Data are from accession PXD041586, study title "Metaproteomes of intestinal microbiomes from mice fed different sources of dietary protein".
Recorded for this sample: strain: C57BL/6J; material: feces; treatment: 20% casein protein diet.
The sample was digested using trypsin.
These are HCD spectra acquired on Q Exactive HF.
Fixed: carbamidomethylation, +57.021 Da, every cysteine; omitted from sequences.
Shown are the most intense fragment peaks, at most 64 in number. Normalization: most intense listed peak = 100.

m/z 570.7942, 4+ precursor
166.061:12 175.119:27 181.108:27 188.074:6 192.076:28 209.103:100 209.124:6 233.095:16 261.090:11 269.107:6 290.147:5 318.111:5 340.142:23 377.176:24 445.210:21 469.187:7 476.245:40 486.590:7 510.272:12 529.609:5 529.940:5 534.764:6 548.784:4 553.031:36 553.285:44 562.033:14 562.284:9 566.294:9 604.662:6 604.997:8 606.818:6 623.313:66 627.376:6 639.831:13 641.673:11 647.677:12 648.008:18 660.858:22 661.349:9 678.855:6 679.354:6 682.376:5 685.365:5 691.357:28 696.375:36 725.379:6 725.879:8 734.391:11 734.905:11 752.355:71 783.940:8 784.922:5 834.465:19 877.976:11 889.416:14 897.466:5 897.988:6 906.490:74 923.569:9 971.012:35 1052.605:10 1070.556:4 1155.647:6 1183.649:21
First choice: AHMEGSTVVRPLLHEFVSDR, 0.99
Mods: none
Formula: C99H158N30O30S
Mass error: -0.2 ppm
Matched intensity: 76%
Bond coverage: 16 of 19
Neutral mass: 2279.148 Da
Order taken from the database: V8-R10, P11-L12
What each peak is: 175.119: y1 +R, 290.147: y2 +D, 377.176: y3 +S, 476.245: y4 +V, 623.313: y5 +F, 752.355: y6 +E, 889.416: y7 +H, 445.210: y7²⁺, 606.818: y10²⁺ +PLL, 783.940: y13²⁺ +VVR, 834.465: y14²⁺ +T, 877.976: y15²⁺ +S, 906.490: y16²⁺ +G, 604.662: y16³⁺, 971.012: y17²⁺ +E, 647.677: y17³⁺, 691.357: y18³⁺ +M, 553.031: y19⁴⁺ +H, 209.103: b2 +AH, 340.142: b3 +M, 469.187: b4 +E, 534.764: b10²⁺, 639.831: b12²⁺ +PL, 696.375: b13²⁺ +L, 510.272: b14³⁺ +H, 553.285: b15³⁺ +E, 181.108: a2, 566.294: prec-H2O⁴⁺, 233.095: internal ME-CO, 261.090: internal ME, 269.107: internal HM, 318.111: internal MEG, 604.997: y16³⁺ isotope, 648.008: y17³⁺ isotope